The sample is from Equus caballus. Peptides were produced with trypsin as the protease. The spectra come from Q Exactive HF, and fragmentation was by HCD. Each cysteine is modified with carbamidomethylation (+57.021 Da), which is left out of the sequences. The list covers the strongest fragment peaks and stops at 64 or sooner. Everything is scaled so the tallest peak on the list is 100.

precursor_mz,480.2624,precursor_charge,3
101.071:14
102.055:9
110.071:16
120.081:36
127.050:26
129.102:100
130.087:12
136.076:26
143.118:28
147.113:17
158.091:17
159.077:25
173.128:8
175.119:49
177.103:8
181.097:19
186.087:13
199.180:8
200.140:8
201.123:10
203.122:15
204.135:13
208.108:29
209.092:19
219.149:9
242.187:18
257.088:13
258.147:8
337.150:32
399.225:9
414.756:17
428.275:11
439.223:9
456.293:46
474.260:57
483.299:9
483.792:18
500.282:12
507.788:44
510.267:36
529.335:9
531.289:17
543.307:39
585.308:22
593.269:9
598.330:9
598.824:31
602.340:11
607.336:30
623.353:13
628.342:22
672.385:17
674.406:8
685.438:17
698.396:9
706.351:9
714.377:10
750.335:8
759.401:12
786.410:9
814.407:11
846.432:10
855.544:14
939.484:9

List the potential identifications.
QPQAGELLAEARR, 0.99

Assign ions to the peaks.
a1 101.071 | imm. E 102.055 | y1-NH3 158.091 | y1 175.119 | b2-H2O 208.108 | b2-NH3 209.092 | b3-NH3 337.150 | y7++ 414.756 | precursor-H2O+++ 474.260 | y9++ 507.788 | y10++ 543.307 | y5-NH3 585.308 | b6-H2O 593.269 | y11-H2O++ 598.330 | y11-NH3++ 598.824 | y5 602.340 | y11++ 607.336 | y6-NH3 698.396 | b7-H2O 706.351

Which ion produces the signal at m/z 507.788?
Peak m/z 507.788 -> y9++: the last 9 residues (GELLAEARR), charge 2+.